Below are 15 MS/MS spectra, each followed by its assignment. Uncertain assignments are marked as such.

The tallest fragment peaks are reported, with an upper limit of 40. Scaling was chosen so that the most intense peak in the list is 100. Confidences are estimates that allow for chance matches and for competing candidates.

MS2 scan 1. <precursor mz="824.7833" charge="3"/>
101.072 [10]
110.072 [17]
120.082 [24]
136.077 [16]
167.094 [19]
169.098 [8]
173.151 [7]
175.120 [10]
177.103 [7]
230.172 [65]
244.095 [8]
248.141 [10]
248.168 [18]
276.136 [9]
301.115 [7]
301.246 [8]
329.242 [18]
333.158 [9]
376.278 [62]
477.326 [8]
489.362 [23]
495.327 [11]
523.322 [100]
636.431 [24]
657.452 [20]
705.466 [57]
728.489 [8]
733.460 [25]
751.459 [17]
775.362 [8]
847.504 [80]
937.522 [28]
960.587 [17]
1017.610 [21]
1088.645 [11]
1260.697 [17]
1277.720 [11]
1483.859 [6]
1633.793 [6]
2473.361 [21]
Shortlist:
- (+229.16)-VH(+57.02)PINIGAGDQFGEDFLK(+229.16) - probable, 90%
Precursor error: +2.7 ppm
Bond coverage: 13 of 17
From protein: Glutathione S-transferase (H16_A1090, Q0KCP0)
Residues: 28-45
Fragment assignments: imm(Q) at 101.072; imm(H) at 110.072; imm(F) at 120.082; intact tag at 230.172; int. DQ at 244.095; int. QF-CO at 248.141; int. QF at 276.136; int. GDQ at 301.115; a1 at 301.246; b1 at 329.242; int. QFG at 333.158; y1 at 376.278; y2 at 489.362; a2 at 495.327; b2 at 523.322; y3 at 636.431; a4 at 705.466; b4 at 733.460; y4 at 751.459; b5 at 847.504; y6 at 937.522; b6 at 960.587; b7 at 1017.610; b8 at 1088.645; b10 at 1260.697

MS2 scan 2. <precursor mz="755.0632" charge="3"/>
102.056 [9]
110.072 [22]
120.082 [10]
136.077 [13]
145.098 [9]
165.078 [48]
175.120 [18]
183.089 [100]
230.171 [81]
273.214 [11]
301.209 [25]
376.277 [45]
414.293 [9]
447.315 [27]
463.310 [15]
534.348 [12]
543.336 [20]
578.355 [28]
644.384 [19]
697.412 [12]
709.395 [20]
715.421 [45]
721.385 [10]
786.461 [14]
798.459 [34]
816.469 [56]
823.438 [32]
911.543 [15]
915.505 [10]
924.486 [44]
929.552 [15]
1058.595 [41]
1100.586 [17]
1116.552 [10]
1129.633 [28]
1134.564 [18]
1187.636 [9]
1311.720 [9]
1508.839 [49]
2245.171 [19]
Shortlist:
- (+229.16)-ALETATIEAH(+57.02)TNM(+15.99)MAK(+229.16) - favoured, 70%
Fragment assignments: imm(E) at 102.056; imm(H) at 110.072; intact tag at 230.171; a1 at 273.214; b1 at 301.209; y1 at 376.277; b2 at 414.293; y2 at 447.315; b3 at 543.336; y3 at 578.355; b4 at 644.384; b5-H2O at 697.412; b5 at 715.421; b6-H2O at 798.459; b6 at 816.469; b7-H2O at 911.543; b7 at 929.552; b8 at 1058.595; y7-H2O at 1116.552; b9 at 1129.633; y7 at 1134.564

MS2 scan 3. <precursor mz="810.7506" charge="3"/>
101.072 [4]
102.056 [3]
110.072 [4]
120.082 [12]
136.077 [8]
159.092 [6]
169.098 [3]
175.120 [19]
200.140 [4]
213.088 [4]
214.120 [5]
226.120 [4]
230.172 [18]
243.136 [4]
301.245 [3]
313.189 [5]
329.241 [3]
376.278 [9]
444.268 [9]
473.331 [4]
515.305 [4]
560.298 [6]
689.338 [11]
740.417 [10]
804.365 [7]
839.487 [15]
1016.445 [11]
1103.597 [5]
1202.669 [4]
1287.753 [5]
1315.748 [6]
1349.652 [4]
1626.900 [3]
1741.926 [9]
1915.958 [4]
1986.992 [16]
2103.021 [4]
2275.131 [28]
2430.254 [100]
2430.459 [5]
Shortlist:
- (+229.16)-VDAPAGVLEVLVPDDEWQAR with a sodium ion in place of a proton (+21.982 Da) (unlocalised) - probable, 90%
From protein: Phosphogluconate dehydratase (edd2, Q0JY25)
Residues: 548-567
Fragment assignments: imm(Q) at 101.072; imm(E) at 102.056; imm(W) at 159.092; y1 at 175.120; int. PAG at 226.120; intact tag at 230.172; a1 at 301.245; b1 at 329.241; b2 at 444.268; b3 at 515.305; y4 at 560.298; y5 at 689.338; b6 at 740.417; y6 at 804.365; b7 at 839.487; y8 at 1016.445; b9 at 1103.597; b10 at 1202.669; a11 at 1287.753; b11 at 1315.748; b14 at 1626.900; b15 at 1741.926; y17 at 1915.958; y18 at 1986.992; precursor at 2430.254

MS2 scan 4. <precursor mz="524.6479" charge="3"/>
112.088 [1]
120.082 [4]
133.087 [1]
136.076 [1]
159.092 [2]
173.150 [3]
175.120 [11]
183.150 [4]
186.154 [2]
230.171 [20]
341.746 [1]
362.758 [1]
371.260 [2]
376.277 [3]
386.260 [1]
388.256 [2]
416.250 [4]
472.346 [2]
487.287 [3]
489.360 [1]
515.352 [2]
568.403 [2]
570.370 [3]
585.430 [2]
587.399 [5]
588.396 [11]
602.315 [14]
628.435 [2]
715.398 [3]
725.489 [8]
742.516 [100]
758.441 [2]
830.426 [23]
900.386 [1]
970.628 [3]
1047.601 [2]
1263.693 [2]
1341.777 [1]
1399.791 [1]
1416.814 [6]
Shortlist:
- (+229.16)-WADLDPLK(+229.16)R - secure, 99%
Precursor error: -1.2 ppm
Bond coverage: 6 of 8
From protein: 2-oxoglutarate dehydrogenase E1 component (odhA, Q59106)
Residues: 108-116
Fragment assignments: imm(R-NH3) at 112.088; imm(W) at 159.092; y1 at 175.120; intact tag at 230.171; a1 at 388.256; b1 at 416.250; b2 at 487.287; y2-NH3 at 515.352; int. PLK(+229.16) at 568.403; b3 at 602.315; y3-NH3 at 628.435; b4 at 715.398; y4-NH3 at 725.489; y4 at 742.516; b5 at 830.426; y6 at 970.628

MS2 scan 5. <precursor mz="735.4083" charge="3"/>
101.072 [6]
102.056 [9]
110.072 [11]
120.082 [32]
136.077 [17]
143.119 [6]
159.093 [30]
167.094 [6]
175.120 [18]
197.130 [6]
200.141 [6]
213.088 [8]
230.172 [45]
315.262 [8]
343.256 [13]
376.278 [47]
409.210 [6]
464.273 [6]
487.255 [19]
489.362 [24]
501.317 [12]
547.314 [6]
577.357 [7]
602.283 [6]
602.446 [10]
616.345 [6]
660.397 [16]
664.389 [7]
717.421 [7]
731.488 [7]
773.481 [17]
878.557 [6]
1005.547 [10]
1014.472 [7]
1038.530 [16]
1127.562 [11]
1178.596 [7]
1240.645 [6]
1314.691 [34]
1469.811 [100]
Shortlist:
- (+229.16)-AYLSTGSEWTFELIK(+229.16) at M+1 - secure, 99%
Bond coverage: 9 of 14
From protein: SpoVR family protein (spoVR, Q0K3C5)
Residues: 2-16
Fragment assignments: imm(E) at 102.056; imm(F) at 120.082; imm(Y) at 136.077; imm(W) at 159.093; intact tag at 230.172; y1 at 376.278; b2 at 464.273; y2 at 489.362; b3 at 577.357; y3 at 602.446; b4 at 664.389; y4 at 731.488; y5 at 878.557; b8 at 1038.530

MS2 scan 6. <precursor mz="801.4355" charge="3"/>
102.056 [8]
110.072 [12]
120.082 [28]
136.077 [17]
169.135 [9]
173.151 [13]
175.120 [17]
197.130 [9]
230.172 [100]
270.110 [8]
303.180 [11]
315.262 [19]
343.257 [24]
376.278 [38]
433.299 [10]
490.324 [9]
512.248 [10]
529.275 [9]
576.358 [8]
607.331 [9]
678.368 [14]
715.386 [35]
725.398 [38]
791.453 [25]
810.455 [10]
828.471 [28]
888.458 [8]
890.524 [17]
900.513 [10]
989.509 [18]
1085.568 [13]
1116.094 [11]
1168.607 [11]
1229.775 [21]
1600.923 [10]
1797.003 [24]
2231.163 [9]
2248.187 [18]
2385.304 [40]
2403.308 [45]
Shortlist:
- (+229.16)-IEAGDLAGETLITYPVPEQR at M+1 - secure, 99%
Bond coverage: 10 of 19
From protein: HTH-type transcriptional regulator MetR (H16_B1580, Q0K0V7)
Residues: 182-201
Fragment assignments: imm(E) at 102.056; imm(Y) at 136.077; y1 at 175.120; intact tag at 230.172; y2 at 303.180; a1 at 315.262; b1 at 343.257; y4-NH3 at 512.248; y4 at 529.275; b5 at 715.386; y6 at 725.398; b6-H2O at 810.455; b6 at 828.471; y7 at 888.458; y8 at 989.509; b9 at 1085.568; b10-H2O at 1168.607

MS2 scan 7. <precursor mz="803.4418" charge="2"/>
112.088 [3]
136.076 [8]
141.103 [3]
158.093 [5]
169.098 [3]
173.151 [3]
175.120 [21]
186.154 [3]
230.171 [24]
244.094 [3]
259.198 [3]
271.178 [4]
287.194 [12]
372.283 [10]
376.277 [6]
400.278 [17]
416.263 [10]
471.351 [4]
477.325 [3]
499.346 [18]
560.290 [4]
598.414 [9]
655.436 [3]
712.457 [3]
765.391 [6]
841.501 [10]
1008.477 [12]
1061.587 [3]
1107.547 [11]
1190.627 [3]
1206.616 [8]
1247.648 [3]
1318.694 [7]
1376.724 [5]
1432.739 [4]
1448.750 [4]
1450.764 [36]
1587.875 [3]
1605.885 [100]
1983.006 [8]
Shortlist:
- (+229.16)-GLVVGGEYGEGALR - secure, 99%
Precursor error: -2.2 ppm
Bond coverage: 12 of 13
From protein: Ysc84 actin-binding domain-containing protein (H16_A0495, Q0KEC6)
Residues: 81-94
Fragment assignments: imm(R-NH3) at 112.088; imm(Y) at 136.076; y1-NH3 at 158.093; y1 at 175.120; intact tag at 230.171; int. GGE at 244.094; a1 at 259.198; y2-NH3 at 271.178; b1 at 287.194; a2 at 372.283; b2 at 400.278; y4 at 416.263; a3 at 471.351; b3 at 499.346; b4 at 598.414; b5 at 655.436; b6 at 712.457; y7 at 765.391; b7 at 841.501; y10 at 1008.477; b9 at 1061.587; y11 at 1107.547; b10 at 1190.627; y12 at 1206.616; b11 at 1247.648; b12 at 1318.694; precursor at 1605.885

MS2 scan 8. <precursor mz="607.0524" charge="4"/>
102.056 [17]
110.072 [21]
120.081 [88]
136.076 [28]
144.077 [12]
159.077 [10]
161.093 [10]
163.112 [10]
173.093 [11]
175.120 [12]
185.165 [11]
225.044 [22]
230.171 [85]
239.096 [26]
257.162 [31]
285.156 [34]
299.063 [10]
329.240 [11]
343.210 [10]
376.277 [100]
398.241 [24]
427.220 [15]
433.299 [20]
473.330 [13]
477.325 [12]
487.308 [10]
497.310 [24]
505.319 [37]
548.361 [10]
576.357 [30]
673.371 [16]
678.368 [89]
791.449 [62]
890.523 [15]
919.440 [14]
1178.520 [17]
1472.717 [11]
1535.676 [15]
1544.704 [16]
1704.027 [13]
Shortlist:
- (+229.16)-VYDALVLEDSGDASFAEK(+229.16) with a calcium ion in place of two protons (+37.947 Da); the site is not settled - probable, 90%
From protein: ATP synthase subunit beta (atpD, Q0K5M7)
Residues: 26-43
Fragment assignments: imm(E) at 102.056; imm(F) at 120.081; imm(Y) at 136.076; int. AS at 159.077; intact tag at 230.171; b1 at 329.240; y1 at 376.277; y2-H2O at 487.308; y2 at 505.319; y3 at 576.357; b4 at 678.368; b5 at 791.449; b6 at 890.523; y9 at 1178.520; y12 at 1535.676; b12 at 1544.704

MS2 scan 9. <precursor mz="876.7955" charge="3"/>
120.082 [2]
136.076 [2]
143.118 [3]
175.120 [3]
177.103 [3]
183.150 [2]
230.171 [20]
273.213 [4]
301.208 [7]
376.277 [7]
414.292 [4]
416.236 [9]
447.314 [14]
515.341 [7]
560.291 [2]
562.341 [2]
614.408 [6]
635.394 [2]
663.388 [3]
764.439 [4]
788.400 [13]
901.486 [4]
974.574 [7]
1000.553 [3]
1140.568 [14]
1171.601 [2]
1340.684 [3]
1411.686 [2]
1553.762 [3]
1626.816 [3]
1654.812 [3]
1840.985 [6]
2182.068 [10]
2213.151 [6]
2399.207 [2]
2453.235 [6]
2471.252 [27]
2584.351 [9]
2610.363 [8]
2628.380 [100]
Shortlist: no reliable match

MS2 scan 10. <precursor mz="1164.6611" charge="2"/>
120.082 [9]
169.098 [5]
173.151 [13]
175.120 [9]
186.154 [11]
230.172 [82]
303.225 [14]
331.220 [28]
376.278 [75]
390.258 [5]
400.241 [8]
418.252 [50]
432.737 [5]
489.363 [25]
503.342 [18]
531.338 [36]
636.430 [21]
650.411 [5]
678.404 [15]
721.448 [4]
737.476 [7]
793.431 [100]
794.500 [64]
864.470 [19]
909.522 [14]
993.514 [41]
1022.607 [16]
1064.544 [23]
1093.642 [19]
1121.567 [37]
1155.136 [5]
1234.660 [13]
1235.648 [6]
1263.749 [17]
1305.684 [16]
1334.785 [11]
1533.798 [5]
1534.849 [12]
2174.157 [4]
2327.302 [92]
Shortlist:
- (+229.16)-TSIFDAEAGIALDGTFIK(+229.16) at M+1 - probable, 90%
Bond coverage: 17 of 17
From protein: Glyceraldehyde-3-phosphate dehydrogenase (gapA, Q0K700)
Residues: 291-308
Fragment assignments: imm(F) at 120.082; intact tag at 230.172; a1 at 303.225; b1 at 331.220; y1 at 376.278; a2 at 390.258; b2-H2O at 400.241; b2 at 418.252; y2 at 489.363; a3 at 503.342; b3 at 531.338; y3 at 636.430; a4 at 650.411; b4 at 678.404; y4 at 737.476; b5 at 793.431; y5 at 794.500; b6 at 864.470; y6 at 909.522; b7 at 993.514; y7 at 1022.607; b8 at 1064.544; y8 at 1093.642; b9 at 1121.567; precursor-H2O++ at 1155.136; b10 at 1234.660; y10 at 1263.749; b11 at 1305.684; y11 at 1334.785; b13 at 1533.798; y13 at 1534.849; precursor at 2327.302

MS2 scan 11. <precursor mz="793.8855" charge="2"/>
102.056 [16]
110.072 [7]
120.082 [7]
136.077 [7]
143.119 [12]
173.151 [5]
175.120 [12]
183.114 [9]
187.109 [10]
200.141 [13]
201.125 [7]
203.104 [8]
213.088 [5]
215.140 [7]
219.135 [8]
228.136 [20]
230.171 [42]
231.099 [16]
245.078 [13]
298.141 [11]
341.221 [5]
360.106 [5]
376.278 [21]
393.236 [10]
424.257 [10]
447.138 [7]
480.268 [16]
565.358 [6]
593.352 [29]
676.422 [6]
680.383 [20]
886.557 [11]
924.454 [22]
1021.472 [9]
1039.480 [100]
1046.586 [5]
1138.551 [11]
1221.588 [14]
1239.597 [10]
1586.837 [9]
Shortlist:
- (+229.16)-YSISDEDVTELS - secure, 99%
Precursor error: +0.2 ppm
Bond coverage: 9 of 11
From protein: Phosphoenolpyruvate synthase (ppsA, Q0KA33)
Residues: 293-304
Fragment assignments: imm(E) at 102.056; imm(Y) at 136.077; y2-H2O at 201.125; int. TE-CO at 203.104; int. TE-H2O at 213.088; y2 at 219.135; intact tag at 230.171; int. TE at 231.099; int. DE at 245.078; int. DED at 360.106; b1 at 393.236; int. SDED at 447.138; b2 at 480.268; a3 at 565.358; b3 at 593.352; b4 at 680.383; b6 at 924.454; b7-H2O at 1021.472; b7 at 1039.480; b8 at 1138.551; b9-H2O at 1221.588; b9 at 1239.597

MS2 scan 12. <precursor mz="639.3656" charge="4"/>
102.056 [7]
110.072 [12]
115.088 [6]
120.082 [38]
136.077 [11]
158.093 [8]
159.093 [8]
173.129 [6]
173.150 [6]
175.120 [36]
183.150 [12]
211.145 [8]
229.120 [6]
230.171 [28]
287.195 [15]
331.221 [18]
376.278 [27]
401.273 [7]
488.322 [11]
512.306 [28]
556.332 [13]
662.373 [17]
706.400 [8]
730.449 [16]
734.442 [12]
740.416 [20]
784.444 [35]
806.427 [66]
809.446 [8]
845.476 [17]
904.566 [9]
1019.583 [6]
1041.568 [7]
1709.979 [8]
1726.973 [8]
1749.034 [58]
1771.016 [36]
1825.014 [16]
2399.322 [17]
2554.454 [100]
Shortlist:
- (+229.16)-TPQIDPILLRPVDDLELTVR plus a sodium ion in place of a proton (+21.982 Da), site not determined - uncertain, 40%
Fragment assignments: imm(E) at 102.056; y1-NH3 at 158.093; y1 at 175.120; intact tag at 230.171; b1 at 331.221; y4 at 488.322; b3 at 556.332; y6 at 730.449; b5 at 806.427; y7 at 845.476; y9-H2O at 1041.568; b13 at 1709.979; y15 at 1749.034; b14 at 1825.014; precursor at 2554.454

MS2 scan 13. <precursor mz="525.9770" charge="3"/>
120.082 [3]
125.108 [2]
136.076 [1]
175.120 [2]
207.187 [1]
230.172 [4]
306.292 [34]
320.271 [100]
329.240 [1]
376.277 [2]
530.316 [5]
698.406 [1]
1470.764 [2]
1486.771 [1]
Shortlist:
- (+229.16)-MNIIEQIEK(+229.16) - uncertain, 50%
Fragment assignments: intact tag at 230.172; y1 at 376.277

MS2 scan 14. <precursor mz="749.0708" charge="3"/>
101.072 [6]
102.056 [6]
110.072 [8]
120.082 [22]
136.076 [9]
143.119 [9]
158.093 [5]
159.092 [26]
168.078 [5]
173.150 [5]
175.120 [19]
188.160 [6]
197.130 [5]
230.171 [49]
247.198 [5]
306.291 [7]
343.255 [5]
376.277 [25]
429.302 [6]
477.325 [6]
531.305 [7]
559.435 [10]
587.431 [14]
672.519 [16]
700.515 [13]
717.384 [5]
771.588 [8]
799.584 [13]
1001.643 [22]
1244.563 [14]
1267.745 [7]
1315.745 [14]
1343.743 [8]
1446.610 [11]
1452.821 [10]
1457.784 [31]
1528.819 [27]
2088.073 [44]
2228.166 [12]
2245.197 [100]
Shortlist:
- (+229.16)-K(+229.16)IVSDGN(-17.03)GMNAWVAWR - uncertain, 60%
- (+229.16)-K(+229.16)IVSDGNGMN(-17.03)AWVAWR - outside chance, 10%
Positional isomers that this scan does not fully resolve.
Fragment assignments for the leading candidate: y1-NH3 at 158.093; imm(W) at 159.092; y1 at 175.120; intact tag at 230.171; y4 at 531.305; a1 at 559.435; b1 at 587.431; a2 at 672.519; b2 at 700.515; y5 at 717.384; a3 at 771.588; b3 at 799.584; b5 at 1001.643; y11 at 1244.563; a9 at 1315.745; b9 at 1343.743; b10 at 1457.784; b11 at 1528.819; precursor at 2245.197

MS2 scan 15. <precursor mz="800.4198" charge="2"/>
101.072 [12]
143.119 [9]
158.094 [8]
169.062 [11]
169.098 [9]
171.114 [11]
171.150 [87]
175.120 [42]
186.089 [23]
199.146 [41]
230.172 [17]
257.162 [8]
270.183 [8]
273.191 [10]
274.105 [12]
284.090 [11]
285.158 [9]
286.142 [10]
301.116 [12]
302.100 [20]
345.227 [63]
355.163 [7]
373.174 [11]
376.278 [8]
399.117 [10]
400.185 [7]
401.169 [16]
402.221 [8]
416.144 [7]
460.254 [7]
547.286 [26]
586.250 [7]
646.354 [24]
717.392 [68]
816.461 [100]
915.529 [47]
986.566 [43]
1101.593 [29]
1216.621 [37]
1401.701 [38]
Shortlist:
- VVGQDDAVVAVSDAVR - secure, 99%
Precursor error: -0.8 ppm
Bond coverage: 12 of 15
From protein: ATP-dependent Clp protease ATP-binding subunit (clpC2, Q0K1F3)
Residues: 597-612
Fragment assignments: imm(Q) at 101.072; int. AV-CO at 143.119; y1-NH3 at 158.094; int. AV at 171.114; a2 at 171.150; y1 at 175.120; int. GQ at 186.089; b2 at 199.146; y2-NH3 at 257.162; int. AVV at 270.183; int. SDA at 274.105; int. VGQ at 285.158; int. DAV at 286.142; int. GQD at 301.116; int. DDA at 302.100; y3 at 345.227; int. AVSD at 373.174; int. VGQD at 400.185; int. DDAV at 401.169; int. GQDD at 416.144; y4 at 460.254; y5 at 547.286; y6 at 646.354; y7 at 717.392; y8 at 816.461; y9 at 915.529; y10 at 986.566; y11 at 1101.593; y12 at 1216.621; y14 at 1401.701

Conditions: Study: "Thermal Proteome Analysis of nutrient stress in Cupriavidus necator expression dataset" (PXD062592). Biological source: Cupriavidus necator H16. Digestion enzyme: trypsin. What were the spectra measured on? Q Exactive. Fragment m/z values are singly charged equivalents where a charge could be assigned, and as recorded otherwise.